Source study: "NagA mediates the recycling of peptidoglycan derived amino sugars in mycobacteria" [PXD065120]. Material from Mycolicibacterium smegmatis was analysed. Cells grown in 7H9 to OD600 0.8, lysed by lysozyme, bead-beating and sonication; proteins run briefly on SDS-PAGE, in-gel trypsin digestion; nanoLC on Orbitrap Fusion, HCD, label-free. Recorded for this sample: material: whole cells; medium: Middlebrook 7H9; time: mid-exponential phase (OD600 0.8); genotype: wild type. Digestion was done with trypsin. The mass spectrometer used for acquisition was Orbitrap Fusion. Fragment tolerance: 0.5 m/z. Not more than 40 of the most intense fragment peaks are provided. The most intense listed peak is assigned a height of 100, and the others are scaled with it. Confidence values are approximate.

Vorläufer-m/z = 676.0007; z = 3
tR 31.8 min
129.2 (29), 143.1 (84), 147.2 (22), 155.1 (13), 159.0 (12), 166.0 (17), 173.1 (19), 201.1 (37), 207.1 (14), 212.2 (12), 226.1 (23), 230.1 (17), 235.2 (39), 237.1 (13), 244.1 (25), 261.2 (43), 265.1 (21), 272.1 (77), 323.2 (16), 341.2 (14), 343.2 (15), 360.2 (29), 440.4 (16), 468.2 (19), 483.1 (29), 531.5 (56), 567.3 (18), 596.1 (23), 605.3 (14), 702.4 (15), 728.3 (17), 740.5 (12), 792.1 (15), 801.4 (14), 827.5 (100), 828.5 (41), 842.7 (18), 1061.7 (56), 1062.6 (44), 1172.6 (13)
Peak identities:
129.2	y1-H2O
143.1	b2
147.2	y1
230.1	y4^2
244.1	a3 or y2-NH3
261.2	y2
272.1	b3
343.2	b4 or y3-NH3
360.2	y3
483.1	b10^2 or y9^2
531.5	y10^2
596.1	y11^2
728.3	y13^2
792.1	y15^2
827.5	y8
828.5	y8 isotope
842.7	y16^2
1061.7	y10
1062.6	y10 isotope
1172.6	y11-H2O
Matches:
1) AAEATGATYEPHPAEAVVNK - 99%
PTMs: none
Formula: C88H136N24O31
Error: -0.0 ppm
Share of listed intensity explained: 68%
Backbone bonds with an ion: 12 of 19
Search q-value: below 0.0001
Neutral mass: 2024.980 Da